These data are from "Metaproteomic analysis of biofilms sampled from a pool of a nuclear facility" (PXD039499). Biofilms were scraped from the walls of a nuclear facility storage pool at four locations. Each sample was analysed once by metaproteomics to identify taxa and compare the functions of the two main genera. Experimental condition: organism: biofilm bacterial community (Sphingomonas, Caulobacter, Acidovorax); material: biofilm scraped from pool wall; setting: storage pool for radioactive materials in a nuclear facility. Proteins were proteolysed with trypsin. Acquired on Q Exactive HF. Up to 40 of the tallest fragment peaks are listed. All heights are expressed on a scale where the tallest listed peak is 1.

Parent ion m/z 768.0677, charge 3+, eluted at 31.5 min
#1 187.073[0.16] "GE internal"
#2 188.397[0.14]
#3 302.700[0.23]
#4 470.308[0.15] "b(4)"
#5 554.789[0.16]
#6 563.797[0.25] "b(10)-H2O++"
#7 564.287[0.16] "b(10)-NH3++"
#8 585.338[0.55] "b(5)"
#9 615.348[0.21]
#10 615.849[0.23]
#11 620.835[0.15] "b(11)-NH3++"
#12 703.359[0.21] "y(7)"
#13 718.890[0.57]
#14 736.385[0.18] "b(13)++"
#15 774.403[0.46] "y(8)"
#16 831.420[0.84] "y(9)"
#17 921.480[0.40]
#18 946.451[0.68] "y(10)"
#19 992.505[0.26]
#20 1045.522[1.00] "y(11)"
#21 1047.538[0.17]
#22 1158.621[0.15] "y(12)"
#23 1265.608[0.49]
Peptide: RVTIDKDNTTIVDGAGEADAIK 90%
Formula: C96H164N28O37 | Theoretical neutral mass: 2301.1812 Da | Precursor error: +0.0 ppm | Intensity explained: 63% | Bonds covered: 8 of 21 | Neutral mass: 2301.181 Da | Order taken from the database: R1-I4, K6-T10, G16-K22